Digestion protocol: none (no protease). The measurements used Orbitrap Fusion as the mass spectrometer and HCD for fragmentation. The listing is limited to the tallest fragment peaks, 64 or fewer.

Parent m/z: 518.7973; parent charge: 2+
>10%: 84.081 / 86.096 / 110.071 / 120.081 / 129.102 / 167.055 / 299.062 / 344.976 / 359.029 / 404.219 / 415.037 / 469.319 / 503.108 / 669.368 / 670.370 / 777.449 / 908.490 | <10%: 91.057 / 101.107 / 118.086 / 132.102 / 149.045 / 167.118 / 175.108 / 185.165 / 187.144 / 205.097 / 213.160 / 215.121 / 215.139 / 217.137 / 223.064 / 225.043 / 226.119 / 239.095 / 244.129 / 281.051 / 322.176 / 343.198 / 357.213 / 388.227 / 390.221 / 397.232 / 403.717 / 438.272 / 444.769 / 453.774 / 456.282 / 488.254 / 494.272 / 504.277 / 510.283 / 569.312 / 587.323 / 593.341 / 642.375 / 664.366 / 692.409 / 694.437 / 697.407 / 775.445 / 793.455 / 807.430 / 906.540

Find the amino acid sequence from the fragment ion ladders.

Neutral mass 1035.580 Da (precursor m/z 518.7973, 2+).

Reading from the C-terminal end, the y series starts at water plus a proton (19.018):
y1 118.086: +99.068 = V
y2 175.108: +57.022 = G
y3 322.176: +147.068 = F
y 664.366: +342.190 = a gap (could be R + W, in either order)
y 777.449: +113.083 = L/I
y 908.490: +131.041 = M
MH+ exceeds the last y ion by 128.10, corresponding to K

So far the sequence reads KML(342.190 Da)FGV, with masses in place of the unread parts. L = Leu or Ile.

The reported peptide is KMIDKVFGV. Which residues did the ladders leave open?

342.190 Da is DKV, whose residues add up to 342.190.
The whole peptide comes to 1035.579 Da, against 1035.580 measured.

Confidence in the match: 98%
Fragment annotation:
* 84.081 = imm(K-NH3)
* 86.096 = imm(L/I)
* 101.107 = a1
* 118.086 = y1
* 120.081 = imm(F)
* 175.108 = y2
* 322.176 = y3
* 488.254 = b4
* 510.283 = p-NH3(2+)
* 664.366 = y6
* 697.407 = b6-H2O
* 777.449 = y7
* 908.490 = y8
Another precursor seems to contribute: KLDHVVTII [z=2] - y1 132.102, b3 357.213, b4 494.272, b5 593.341, b6 692.409, b7 793.455, b8 906.540